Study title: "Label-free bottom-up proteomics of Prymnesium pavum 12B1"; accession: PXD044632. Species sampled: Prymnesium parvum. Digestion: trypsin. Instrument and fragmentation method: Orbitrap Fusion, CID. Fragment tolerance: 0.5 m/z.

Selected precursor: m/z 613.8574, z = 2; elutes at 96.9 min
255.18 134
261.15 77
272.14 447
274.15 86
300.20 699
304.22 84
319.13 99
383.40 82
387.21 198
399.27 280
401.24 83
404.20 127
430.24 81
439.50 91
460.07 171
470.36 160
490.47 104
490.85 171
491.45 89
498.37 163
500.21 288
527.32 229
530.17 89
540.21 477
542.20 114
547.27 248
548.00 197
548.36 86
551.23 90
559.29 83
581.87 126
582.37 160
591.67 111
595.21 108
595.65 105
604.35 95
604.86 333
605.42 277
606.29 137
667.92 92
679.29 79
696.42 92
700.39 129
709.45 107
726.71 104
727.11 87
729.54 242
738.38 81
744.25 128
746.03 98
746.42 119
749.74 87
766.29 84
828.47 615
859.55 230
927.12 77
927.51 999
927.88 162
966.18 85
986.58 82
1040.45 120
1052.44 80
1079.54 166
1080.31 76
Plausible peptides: {"WLVVDSGPLIK": "almost certain, 99%"}
Modified residues: none
Elemental formula: C59H95N13O15
Calculated monoisotopic mass: 1225.7071 Da
Intensity explained: 39%
Cleavages seen: 5 of 10
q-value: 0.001
Species: Prymnesium parvum
Neutral mass: 1225.700 Da
Fragment matches:
255.18 134 unassigned
261.15 77 unassigned
272.14 447 a2+
274.15 86 unassigned
300.20 699 b2+
304.22 84 unassigned
319.13 99 unassigned
383.40 82 unassigned
387.21 198 unassigned
399.27 280 b3+
401.24 83 unassigned
404.20 127 unassigned
430.24 81 unassigned
439.50 91 unassigned
460.07 171 unassigned
470.36 160 y4+
490.47 104 unassigned
490.85 171 unassigned
491.45 89 unassigned
498.37 163 b4+
500.21 288 unassigned
527.32 229 y5+
530.17 89 unassigned
540.21 477 unassigned
542.20 114 unassigned
547.27 248 unassigned
548.00 197 unassigned
548.36 86 unassigned
551.23 90 unassigned
559.29 83 unassigned
581.87 126 unassigned
582.37 160 unassigned
591.67 111 unassigned
595.21 108 unassigned
595.65 105 unassigned
604.35 95 unassigned
604.86 333 p-H2O++
605.42 277 unassigned
606.29 137 unassigned
667.92 92 unassigned
679.29 79 unassigned
696.42 92 unassigned
700.39 129 b6+
709.45 107 unassigned
726.71 104 unassigned
727.11 87 unassigned
729.54 242 y7+
738.38 81 unassigned
744.25 128 unassigned
746.03 98 unassigned
746.42 119 unassigned
749.74 87 unassigned
766.29 84 unassigned
828.47 615 y8+
859.55 230 unassigned
927.12 77 unassigned
927.51 999 y9+
927.88 162 unassigned
966.18 85 unassigned
986.58 82 unassigned
1040.45 120 unassigned
1052.44 80 unassigned
1079.54 166 unassigned
1080.31 76 unassigned